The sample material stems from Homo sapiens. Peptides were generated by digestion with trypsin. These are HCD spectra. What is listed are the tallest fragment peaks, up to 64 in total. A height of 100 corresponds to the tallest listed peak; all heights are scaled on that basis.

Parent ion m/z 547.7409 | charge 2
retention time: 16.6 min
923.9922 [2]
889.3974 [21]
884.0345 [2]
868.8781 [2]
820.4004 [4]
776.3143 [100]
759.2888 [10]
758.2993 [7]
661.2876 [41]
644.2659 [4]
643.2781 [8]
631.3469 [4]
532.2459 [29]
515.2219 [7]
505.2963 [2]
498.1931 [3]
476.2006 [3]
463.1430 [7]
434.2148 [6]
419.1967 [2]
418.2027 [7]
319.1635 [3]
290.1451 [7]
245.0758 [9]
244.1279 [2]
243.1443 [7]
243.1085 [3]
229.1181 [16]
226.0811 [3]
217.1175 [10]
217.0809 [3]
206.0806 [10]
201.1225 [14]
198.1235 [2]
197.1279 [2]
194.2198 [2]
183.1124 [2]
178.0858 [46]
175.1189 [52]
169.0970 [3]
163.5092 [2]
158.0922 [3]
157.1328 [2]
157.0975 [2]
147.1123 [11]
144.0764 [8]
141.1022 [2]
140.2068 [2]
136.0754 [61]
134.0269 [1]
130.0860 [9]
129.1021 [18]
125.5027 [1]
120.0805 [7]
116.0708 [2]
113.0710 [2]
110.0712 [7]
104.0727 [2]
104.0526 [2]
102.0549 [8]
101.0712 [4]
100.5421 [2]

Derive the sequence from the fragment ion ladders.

The precursor m/z of 547.7409 at charge 2+ translates to a neutral mass of 1093.467 Da.

y-ion ladder, read starting at the C-terminus, from H2O plus a proton (19.018):
y1 175.1189: +156.1011 = R
y2 290.1451: +115.0262 = D
y3 418.2027: +128.0576 = Q
y4 532.2459: +114.0432 = N
y5 661.2876: +129.0417 = E
y6 776.3143: +115.0267 = D
y7 889.3974: +113.0831 = L/I
Step from the last y ion to MH+: 205.08 = Y with the terminal +42.01

Reading from the N-terminal end, the b series starts at a proton (1.007):
b1 206.0806: +205.0733 = Y with the terminal +42.01
b2 319.1635: +113.0829 = L/I

The peptide that matches is (ac)-YIDENQDR, with a calculated mass of 1093.468 Da. The ladders do not distinguish L from I.

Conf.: 99%
Annotated peaks:
* 101.0712 = Q immonium
* 102.0549 = E immonium
* 136.0754 = Y immonium
* 158.0922 = y1-NH3+
* 175.1189 = y1+
* 178.0858 = a1+
* 201.1225 = ID-CO internal
* 206.0806 = b1+
* 217.0809 = DE-CO internal
* 229.1181 = ID internal
* 243.1085 = NQ internal
* 245.0758 = DE internal
* 290.1451 = y2+
* 319.1635 = b2+
* 418.2027 = y3+
* 515.2219 = y4-NH3+
* 532.2459 = y4+
* 643.2781 = y5-H2O+
* 644.2659 = y5-NH3+
* 661.2876 = y5+
* 758.2993 = y6-H2O+
* 759.2888 = y6-NH3+
* 776.3143 = y6+
* 889.3974 = y7+